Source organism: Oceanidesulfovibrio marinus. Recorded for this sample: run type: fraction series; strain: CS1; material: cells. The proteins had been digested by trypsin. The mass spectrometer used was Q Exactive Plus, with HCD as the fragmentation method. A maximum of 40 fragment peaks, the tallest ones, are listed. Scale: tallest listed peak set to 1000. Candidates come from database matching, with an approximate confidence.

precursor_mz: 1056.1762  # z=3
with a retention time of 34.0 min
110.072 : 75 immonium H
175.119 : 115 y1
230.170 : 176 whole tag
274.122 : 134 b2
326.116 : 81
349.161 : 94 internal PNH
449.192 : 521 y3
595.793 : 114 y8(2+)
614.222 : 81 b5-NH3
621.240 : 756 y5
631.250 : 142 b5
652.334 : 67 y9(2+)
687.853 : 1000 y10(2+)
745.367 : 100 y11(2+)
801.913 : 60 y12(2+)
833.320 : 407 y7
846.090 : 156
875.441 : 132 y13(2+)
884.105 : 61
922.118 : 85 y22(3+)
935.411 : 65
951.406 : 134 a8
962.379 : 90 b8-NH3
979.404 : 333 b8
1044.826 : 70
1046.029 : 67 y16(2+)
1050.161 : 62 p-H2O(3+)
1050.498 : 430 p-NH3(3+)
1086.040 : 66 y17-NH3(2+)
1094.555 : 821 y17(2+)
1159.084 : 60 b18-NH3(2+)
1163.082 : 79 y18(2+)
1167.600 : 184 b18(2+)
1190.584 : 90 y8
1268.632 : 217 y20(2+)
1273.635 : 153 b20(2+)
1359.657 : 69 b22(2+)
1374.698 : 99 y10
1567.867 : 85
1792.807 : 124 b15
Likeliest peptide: LC[Carbamidomethyl]ENNPNHPNNIFIDAIK[TMT6plex]PDGDNC[Carbamidomethyl]R 0.99
PTMs: carbamidomethylation on C2, a TMT 6/10/11-plex tag on K18 and carbamidomethylation on C24
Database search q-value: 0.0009
Taxon: Oceanidesulfovibrio marinus
Neutral mass: 3165.507 Da